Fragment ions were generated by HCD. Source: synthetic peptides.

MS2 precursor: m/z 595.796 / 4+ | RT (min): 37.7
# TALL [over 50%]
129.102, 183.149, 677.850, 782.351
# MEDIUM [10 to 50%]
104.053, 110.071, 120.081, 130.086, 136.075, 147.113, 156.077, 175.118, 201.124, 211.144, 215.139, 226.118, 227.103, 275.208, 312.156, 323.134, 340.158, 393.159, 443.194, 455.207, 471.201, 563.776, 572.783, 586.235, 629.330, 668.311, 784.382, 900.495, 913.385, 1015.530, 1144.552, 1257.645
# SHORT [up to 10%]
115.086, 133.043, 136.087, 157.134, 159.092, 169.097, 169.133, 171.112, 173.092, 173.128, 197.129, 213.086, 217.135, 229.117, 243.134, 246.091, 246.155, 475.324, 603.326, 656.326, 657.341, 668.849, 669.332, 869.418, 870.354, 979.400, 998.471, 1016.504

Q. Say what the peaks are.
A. internal-IP-CO (183.149); y12(2+) (677.850); y1-H2O (129.102); b7 (782.351); internal-IP (211.144); imm. H (110.071); internal-PQN (340.158); y1 (147.113); internal-SL (201.124); b3 (312.156); b8 (913.385); y11(2+) (629.330); y10 (1144.552); b4 (443.194); y1-NH3 (130.086); internal-MPQN (471.201); internal-PQ (226.118); y9 (1015.530); internal-LE-CO (215.139); y10(2+) (572.783); b6 (668.311); y8 (900.495); y11 (1257.645); imm. M (104.053); y2 (275.208); y10-H2O(2+) (563.776); internal-NM (246.091); internal-LE (243.134); y12-NH3(2+) (669.332); y4 (475.324); internal-PV (197.129); internal-SL-CO (173.128); y9-NH3 (998.471); b2 (213.086); internal-PV-CO (169.133); y12-H2O(2+) (668.849)

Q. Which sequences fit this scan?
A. DPVMPQNMIPLEDSNSHSLKK, 98%